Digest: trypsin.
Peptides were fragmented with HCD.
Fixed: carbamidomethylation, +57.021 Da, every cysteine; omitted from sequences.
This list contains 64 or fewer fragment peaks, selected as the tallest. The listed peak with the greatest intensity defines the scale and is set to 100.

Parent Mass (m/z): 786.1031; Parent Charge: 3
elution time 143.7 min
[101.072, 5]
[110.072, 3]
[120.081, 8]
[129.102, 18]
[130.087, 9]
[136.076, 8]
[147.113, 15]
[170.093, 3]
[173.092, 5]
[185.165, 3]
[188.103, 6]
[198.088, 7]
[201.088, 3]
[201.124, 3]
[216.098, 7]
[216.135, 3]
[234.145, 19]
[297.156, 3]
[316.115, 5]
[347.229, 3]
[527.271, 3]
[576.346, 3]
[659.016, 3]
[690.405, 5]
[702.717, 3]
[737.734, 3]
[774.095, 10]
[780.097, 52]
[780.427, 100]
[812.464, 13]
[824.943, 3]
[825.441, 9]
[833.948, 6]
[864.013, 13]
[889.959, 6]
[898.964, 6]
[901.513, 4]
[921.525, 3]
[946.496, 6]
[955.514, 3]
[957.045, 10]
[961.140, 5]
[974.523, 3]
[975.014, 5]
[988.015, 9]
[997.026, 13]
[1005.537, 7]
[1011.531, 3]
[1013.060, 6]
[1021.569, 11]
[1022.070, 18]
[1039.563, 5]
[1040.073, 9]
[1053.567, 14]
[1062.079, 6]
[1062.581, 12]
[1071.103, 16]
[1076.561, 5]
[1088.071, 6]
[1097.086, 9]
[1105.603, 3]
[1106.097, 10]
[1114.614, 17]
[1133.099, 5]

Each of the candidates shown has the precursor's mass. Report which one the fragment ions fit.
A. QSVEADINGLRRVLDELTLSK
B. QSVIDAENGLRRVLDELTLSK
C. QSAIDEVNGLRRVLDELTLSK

A: QSVEADINGLRRVLDELTLSK. Match counts for b and y ions: 15 for A, 12 for B and 12 for C.

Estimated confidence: secure, 99%
Assigned peaks: [(147.113, "y1"), (234.145, "y2"), (347.229, "y3"), (690.405, "y6"), (864.013, "y15(2+)"), (921.525, "y16(2+)"), (957.045, "y17(2+)"), (1021.569, "y18(2+)"), (1071.103, "y19(2+)"), (1114.614, "y20(2+)"), (216.098, "b2"), (833.948, "b15(2+)"), (1005.537, "b18(2+)"), (1062.079, "b19(2+)"), (1105.603, "b20(2+)"), (129.102, "y1-H2O"), (130.087, "y1-NH3"), (216.135, "y2-H2O"), (1013.060, "y18-NH3(2+)"), (1062.581, "y19-NH3(2+)"), (1106.097, "y20-NH3(2+)"), (198.088, "b2-H2O"), (297.156, "b3-H2O"), (824.943, "b15-H2O(2+)"), (825.441, "b15-NH3(2+)"), (889.959, "b16-NH3(2+)"), (946.496, "b17-NH3(2+)"), (997.026, "b18-NH3(2+)"), (1053.567, "b19-NH3(2+)"), (1097.086, "b20-NH3(2+)"), (101.072, "a1"), (188.103, "a2"), (780.097, "precursor-H2O(3+)"), (780.427, "precursor-NH3(3+)"), (173.092, "int(EA-CO)"), (201.088, "int(EA)"), (201.124, "int(LS)"), (316.115, "int(EAD)"), (1022.070, "y18(2+) M+1")]